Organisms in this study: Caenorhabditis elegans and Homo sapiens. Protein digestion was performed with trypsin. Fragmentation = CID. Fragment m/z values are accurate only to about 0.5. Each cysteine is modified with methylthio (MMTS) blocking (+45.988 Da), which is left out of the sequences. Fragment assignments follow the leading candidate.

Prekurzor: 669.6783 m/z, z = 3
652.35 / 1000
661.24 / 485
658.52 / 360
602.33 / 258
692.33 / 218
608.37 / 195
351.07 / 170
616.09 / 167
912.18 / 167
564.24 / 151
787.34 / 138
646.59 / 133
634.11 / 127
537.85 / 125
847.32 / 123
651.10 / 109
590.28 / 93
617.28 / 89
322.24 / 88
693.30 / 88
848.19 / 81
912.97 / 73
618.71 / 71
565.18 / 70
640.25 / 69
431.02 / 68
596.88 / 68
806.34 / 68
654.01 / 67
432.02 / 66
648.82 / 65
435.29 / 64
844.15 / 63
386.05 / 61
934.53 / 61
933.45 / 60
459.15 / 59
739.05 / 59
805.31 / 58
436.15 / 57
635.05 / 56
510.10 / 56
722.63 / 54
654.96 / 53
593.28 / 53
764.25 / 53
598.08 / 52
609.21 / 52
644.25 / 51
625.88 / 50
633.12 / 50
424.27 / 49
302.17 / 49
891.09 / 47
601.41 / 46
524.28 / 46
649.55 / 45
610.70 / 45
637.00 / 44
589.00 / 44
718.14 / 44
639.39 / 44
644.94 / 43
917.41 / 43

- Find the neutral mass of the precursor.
  2006.013 Da, obtained as 3 × (m/z − 1.00728).

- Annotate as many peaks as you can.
  322.24 y2+, 435.29 y3+, 537.85 b9++, 564.24 y4+, 565.18 y4+ isotope, 590.28 b5+, 608.37 y14+++, 658.52 b11++, 692.33 y5+, 693.30 y5+ isotope, 787.34 b13++ or y6-H2O+, 805.31 y6+, 847.32 y13++, 912.18 y14++, 933.45 y7+

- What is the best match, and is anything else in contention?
  AIEM(ox)EQKVEQLQEIFR (0.99)

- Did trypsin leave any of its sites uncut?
  n = 1; after K7.

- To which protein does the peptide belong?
  Vitellogenin-5 (vit-5, P06125, Caenorhabditis elegans), residues 323 to 338.

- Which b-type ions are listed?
  b5, b9 and b11.

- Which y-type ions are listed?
  y2, y3, y4, y5, y6, y7, y13 and y14.